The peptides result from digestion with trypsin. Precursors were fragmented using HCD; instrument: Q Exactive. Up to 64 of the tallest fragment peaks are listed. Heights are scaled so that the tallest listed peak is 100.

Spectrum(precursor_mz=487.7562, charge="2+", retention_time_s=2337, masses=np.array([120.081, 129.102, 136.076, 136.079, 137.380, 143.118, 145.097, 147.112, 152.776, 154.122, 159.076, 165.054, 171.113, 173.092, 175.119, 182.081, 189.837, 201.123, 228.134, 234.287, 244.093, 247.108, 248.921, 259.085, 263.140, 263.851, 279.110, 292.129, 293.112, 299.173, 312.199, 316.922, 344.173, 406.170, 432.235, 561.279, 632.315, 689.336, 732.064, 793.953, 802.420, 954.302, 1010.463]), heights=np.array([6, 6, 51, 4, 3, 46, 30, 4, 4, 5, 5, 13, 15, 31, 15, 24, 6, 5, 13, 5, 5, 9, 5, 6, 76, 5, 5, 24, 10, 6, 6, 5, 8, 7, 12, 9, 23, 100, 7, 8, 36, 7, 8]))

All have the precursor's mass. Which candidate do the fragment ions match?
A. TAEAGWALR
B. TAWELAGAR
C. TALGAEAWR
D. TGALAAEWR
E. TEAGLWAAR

Answer: C
b and y ions matched in the spectrum: 3 for A, 3 for B, 7 for C, 4 for D and 1 for E.

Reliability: near certain
Ions assigned:
a_2+: 145.097
b_2+: 173.092
y_1+: 175.119
y_2-NH3+: 344.173
y_3+: 432.235
y_4+: 561.279
y_5+: 632.315
y_6+: 689.336
y_7+: 802.420